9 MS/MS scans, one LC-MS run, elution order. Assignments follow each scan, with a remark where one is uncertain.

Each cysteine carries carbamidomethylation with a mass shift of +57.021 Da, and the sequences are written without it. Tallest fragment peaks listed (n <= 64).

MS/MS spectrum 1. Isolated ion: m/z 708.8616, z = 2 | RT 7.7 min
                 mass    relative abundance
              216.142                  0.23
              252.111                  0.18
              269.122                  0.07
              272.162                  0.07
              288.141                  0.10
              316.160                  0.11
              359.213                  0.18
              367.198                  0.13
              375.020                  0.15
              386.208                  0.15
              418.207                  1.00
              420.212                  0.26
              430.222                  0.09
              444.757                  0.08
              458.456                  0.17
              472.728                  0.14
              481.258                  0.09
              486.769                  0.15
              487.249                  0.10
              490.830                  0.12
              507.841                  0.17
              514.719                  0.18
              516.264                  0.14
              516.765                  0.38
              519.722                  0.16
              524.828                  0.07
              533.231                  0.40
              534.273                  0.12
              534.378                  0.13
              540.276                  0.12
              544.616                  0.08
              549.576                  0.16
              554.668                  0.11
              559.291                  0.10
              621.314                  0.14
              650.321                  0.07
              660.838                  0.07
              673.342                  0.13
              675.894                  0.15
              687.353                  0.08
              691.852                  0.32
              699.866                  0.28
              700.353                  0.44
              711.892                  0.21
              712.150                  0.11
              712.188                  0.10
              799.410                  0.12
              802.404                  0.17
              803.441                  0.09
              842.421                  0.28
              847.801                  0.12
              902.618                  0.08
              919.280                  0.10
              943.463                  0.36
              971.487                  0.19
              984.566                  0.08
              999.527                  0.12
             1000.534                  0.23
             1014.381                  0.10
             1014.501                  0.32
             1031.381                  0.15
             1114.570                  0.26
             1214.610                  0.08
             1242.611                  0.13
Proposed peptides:
1) ASQVATGIRDNER: near certain
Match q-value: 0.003; Measured neutral mass: 1415.709 Da
Marked peaks: y3 418.207 | precursor-NH3++ 700.353 | y4 533.231 | y8-NH3 943.463 | y9-NH3 1014.501 | y7-NH3 842.421 | precursor-H2O++ 699.866 | y6 802.404 | b4 386.208 | y9++ 516.264 | y11-NH3++ 621.314 | b12 1242.611 | y12++ 673.342 | b10 999.527 | b6-H2O 540.276 | y7++ 430.222 | a12 1214.610 | internal VAT 272.162 | b3-H2O 269.122

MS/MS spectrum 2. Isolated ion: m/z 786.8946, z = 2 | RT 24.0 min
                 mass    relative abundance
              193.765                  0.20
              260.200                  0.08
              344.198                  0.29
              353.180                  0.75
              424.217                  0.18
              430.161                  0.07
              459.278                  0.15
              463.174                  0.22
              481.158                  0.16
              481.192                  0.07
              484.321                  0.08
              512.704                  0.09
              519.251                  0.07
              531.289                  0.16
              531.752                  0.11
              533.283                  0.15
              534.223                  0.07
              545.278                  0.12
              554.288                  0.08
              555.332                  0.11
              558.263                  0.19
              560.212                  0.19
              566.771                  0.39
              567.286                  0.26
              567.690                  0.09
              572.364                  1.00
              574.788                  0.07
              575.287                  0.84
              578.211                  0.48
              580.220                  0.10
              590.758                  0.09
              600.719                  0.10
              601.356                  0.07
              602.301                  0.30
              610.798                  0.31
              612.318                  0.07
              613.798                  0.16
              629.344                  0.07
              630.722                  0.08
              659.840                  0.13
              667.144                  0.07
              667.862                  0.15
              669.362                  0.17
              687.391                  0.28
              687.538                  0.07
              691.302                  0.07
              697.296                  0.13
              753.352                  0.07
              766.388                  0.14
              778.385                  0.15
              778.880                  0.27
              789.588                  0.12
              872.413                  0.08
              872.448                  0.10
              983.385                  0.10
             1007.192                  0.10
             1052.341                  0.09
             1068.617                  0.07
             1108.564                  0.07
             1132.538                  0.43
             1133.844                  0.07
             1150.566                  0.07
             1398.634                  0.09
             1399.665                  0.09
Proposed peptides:
1) [-17.0265]-QQLAPYSDDLRQR: very likely
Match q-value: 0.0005; Measured neutral mass: 1571.775 Da
Marked peaks: y4 572.364 | y9++ 575.287 | b3 353.180 | internal PYSDD 578.211 | y9-NH3 1132.538 | y9-NH3++ 566.771 | y10++ 610.798 | y10-NH3++ 602.301 | y5 687.391 | precursor-NH3++ isotope 778.880 | b4 424.217 | internal YSDD 481.158 | y3 459.278 | precursor-NH3++ 778.385 | y4-NH3 555.332 | y7-NH3 872.413 | b7-H2O 753.352

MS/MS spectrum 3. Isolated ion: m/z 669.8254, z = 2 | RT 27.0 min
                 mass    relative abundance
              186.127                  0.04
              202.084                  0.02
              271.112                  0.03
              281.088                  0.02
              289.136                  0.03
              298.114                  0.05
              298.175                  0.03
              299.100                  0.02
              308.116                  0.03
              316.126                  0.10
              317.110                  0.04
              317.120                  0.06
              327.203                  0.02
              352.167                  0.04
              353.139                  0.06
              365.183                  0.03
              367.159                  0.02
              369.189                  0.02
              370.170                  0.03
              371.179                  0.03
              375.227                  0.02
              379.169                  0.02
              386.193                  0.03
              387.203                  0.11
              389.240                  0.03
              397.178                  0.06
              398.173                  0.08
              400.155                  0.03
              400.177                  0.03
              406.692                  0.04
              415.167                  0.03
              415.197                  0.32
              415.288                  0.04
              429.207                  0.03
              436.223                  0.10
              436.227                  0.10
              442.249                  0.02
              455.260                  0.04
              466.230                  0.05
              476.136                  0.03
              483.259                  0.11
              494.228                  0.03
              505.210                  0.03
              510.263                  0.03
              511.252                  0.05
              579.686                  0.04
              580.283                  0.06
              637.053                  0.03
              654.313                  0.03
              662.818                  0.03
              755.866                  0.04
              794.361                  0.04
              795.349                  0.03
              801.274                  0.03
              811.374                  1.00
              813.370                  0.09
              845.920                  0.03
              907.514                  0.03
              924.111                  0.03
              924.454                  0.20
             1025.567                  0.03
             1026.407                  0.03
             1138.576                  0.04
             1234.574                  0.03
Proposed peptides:
1) NSNVIPYDFNR: near certain
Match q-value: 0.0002; Measured neutral mass: 1337.636 Da
Marked peaks: y6 811.374 | b4 415.197 | y7 924.454 | a4 387.203 | b3 316.126 | y3 436.227 | b4-NH3 398.173 | b4-H2O 397.178 | b3-H2O 298.114 | b5-NH3 511.252 | y6-NH3 794.361 | b5-H2O 510.263 | b2 202.084 | b3-NH3 299.100 | internal NVI 327.203

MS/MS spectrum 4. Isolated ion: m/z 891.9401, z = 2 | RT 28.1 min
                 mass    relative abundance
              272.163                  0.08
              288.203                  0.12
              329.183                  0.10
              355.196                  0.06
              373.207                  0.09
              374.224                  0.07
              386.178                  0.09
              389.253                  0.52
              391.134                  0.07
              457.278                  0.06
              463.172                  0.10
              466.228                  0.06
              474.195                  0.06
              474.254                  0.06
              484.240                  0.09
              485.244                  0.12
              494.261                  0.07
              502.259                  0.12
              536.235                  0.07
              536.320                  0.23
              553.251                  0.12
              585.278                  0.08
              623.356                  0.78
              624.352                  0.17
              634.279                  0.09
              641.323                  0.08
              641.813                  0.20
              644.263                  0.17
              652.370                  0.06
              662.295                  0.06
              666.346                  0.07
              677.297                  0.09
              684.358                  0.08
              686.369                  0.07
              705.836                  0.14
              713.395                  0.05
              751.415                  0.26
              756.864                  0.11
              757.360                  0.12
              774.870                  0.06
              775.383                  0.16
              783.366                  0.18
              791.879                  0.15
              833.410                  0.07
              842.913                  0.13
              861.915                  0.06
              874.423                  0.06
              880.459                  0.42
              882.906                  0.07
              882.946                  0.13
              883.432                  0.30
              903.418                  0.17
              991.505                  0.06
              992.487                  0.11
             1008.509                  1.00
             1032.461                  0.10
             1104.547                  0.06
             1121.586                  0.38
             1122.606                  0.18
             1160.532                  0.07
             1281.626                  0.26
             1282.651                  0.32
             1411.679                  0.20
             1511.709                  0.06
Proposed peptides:
1) VTATECIQEQSFTIR: near certain
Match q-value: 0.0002; Measured neutral mass: 1781.866 Da
Marked peaks: y8 1008.509 | y5 623.356 | y3 389.253 | y7 880.459 | y9 1121.586 | precursor-NH3++ 883.432 | y6 751.415 | y10 1281.626 | y4 536.320 | y13-NH3++ 783.366 | b6-H2O 644.263 | b8 903.418 | y13++ 791.879 | y11++ 705.836 | precursor-H2O++ 882.946 | b7-H2O 757.360 | b5 502.259 | y2 288.203 | b9 1032.461 | b4 373.207 | b5-H2O 484.240 | y10++ 641.323 | b3 272.163 | b10 1160.532 | y14-H2O++ 833.410 | b6 662.295 | y12 1511.709 | y9-NH3 1104.547 | a5 474.254 | b4-H2O 355.196

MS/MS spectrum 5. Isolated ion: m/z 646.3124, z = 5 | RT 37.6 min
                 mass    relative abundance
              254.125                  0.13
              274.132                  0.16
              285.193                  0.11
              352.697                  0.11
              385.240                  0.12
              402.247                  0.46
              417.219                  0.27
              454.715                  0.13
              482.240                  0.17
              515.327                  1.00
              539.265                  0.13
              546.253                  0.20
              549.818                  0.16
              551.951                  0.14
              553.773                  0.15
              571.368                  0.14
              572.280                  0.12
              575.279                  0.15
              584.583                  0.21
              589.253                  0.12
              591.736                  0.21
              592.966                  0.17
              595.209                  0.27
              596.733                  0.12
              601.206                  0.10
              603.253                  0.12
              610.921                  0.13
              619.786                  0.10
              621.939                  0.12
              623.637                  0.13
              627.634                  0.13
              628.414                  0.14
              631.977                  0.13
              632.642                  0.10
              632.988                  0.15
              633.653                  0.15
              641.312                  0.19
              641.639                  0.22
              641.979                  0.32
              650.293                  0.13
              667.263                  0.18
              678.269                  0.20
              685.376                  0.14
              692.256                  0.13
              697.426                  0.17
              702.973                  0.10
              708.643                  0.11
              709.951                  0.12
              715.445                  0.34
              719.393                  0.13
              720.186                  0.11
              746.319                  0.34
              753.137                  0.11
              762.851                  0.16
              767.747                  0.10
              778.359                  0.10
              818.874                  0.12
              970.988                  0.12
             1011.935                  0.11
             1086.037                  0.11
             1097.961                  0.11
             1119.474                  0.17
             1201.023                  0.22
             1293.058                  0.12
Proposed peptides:
1) VGTKCCAKPESERMPCTEDYLSLILNR: toss-up
Measured neutral mass: 3226.526 Da
Marked peaks: y4 515.327 | y3 402.247 | b19+++ 746.319 | y6 715.445 | y5 628.414

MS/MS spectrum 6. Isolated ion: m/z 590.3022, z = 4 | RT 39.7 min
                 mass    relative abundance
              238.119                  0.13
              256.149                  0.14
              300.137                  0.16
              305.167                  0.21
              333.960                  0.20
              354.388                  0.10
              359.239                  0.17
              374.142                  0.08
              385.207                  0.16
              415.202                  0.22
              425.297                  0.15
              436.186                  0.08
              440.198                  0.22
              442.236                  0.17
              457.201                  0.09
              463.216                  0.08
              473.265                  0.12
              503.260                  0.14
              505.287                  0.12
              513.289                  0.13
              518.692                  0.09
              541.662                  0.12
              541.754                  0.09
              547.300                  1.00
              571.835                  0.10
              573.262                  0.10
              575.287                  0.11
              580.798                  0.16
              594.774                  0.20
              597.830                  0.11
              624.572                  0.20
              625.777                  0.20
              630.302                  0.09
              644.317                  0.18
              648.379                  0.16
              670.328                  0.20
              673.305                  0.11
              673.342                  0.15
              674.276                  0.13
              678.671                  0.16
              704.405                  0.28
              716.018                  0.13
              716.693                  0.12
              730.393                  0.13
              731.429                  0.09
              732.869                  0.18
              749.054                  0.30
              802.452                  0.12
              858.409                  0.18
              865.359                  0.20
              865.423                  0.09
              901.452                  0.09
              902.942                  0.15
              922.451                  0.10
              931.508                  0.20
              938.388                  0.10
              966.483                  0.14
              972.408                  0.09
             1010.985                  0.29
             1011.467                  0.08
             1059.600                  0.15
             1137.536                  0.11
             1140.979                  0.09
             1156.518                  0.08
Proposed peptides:
1) LVESKGFDEYMKEVGVGMALR: very likely
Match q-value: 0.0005; Measured neutral mass: 2357.180 Da
Marked peaks: y5 547.300 | y9 931.508 | y13-H2O++ 732.869 | y3 359.239 | y10 1059.600 | y19+++ 716.018 | y8 802.452

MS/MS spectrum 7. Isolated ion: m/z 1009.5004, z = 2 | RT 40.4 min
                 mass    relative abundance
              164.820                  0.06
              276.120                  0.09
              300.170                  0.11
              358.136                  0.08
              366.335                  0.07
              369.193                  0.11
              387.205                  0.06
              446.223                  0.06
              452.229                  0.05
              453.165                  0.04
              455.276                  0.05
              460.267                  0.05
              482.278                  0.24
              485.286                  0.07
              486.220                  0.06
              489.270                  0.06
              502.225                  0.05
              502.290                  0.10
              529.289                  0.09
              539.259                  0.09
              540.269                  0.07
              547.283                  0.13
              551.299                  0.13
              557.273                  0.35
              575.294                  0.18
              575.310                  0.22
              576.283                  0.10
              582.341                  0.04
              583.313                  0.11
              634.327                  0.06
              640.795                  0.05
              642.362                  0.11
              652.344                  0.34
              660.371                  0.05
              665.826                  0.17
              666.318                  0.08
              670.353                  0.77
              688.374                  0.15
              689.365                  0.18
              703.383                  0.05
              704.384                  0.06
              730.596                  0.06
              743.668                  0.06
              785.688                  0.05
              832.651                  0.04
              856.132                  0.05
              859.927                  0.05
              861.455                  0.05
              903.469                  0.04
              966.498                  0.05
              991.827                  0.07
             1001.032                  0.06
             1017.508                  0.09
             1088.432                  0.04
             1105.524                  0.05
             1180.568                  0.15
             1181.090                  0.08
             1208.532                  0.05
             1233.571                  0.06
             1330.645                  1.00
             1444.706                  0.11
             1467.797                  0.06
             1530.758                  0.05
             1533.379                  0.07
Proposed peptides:
1) WLSTSIPESQWQESLAR: near certain
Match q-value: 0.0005; Measured neutral mass: 2016.986 Da
Marked peaks: y11 1330.645 | b6-H2O 670.353 | b5-H2O 557.273 | y5 575.310 | b5 575.294 | y11++ 665.826 | b6 688.374 | b2 300.170 | b3-H2O 369.193 | y8 1017.508 | internal STS 276.120 | y10 1233.571 | b3 387.205 | y15++ 859.927 | y13 1530.758 | a6 660.371 | y6 703.383

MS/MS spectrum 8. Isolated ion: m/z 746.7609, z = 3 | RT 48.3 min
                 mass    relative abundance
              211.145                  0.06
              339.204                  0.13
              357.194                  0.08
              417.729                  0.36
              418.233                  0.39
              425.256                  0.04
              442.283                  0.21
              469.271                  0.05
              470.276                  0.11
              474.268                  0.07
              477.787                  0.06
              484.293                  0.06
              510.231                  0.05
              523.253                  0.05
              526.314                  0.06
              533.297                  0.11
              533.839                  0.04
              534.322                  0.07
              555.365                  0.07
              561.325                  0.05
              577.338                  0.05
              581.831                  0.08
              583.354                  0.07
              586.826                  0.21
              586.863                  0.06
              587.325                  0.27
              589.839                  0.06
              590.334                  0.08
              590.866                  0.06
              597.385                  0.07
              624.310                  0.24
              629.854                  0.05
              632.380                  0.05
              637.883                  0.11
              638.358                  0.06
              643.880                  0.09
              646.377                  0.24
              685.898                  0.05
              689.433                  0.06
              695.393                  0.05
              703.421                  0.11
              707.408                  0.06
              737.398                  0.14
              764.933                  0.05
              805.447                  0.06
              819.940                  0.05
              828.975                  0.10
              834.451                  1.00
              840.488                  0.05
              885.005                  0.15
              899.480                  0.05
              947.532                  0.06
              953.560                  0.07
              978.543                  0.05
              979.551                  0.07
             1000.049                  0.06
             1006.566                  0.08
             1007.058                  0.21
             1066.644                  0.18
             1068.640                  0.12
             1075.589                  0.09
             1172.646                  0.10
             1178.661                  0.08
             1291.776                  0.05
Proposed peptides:
1) LLGWIQNKLPQLPITNFSR: near certain
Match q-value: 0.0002; Measured neutral mass: 2237.261 Da
Marked peaks: y7 834.451 | y7++ isotope 418.233 | y7++ 417.729 | y10++ isotope 587.325 | b11++ 646.377 | y5 624.310 | a4 442.283 | y10++ 586.826 | b9 1066.644 | y15++ 885.005 | y6 737.398 | internal LPQ 339.204 | b4 470.276 | y10 1172.646 | y9 1075.589 | internal LGW 357.194 | y17++ 1006.566 | b8 953.560 | a5 555.365 | b5 583.354 | y8++ 474.268 | y8 947.532 | internal LP 211.145 | y12++ 707.408 | y14-NH3++ 819.940 | b11 1291.776 | y4 523.253

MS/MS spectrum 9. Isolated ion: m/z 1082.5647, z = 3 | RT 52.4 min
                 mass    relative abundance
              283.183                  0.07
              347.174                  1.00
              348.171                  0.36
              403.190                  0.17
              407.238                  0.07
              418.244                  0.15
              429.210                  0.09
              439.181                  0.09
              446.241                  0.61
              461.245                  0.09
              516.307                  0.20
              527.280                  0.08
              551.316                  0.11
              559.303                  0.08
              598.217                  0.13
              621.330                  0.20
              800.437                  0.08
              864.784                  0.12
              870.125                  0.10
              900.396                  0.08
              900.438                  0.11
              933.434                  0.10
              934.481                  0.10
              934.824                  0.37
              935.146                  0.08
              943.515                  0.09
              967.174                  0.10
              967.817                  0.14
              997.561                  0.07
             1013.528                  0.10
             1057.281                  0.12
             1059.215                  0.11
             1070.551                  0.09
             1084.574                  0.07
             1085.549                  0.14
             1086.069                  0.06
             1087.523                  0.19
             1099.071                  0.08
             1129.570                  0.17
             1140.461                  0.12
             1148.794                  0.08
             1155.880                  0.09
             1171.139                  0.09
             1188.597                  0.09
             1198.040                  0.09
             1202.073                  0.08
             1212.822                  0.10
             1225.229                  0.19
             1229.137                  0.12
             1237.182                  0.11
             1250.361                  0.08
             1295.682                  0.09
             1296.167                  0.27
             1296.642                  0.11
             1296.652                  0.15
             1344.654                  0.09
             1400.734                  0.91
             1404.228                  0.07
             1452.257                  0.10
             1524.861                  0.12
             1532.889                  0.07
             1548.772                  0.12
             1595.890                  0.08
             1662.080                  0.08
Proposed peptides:
1) AQFVPLPGSVSVEFAVAATDCIAKEVVDPTK: toss-up
Measured neutral mass: 3244.672 Da
Marked peaks: b3 347.174 | y27++ 1400.734 | b4 446.241 | y11-H2O++ 621.330 | y25++ 1295.682 | b4-NH3 429.210 | y5 559.303

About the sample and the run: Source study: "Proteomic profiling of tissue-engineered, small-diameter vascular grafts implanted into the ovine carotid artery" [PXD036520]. The biological material was derived from Ovis aries. Protease used: trypsin. The data come from timsTOF Pro.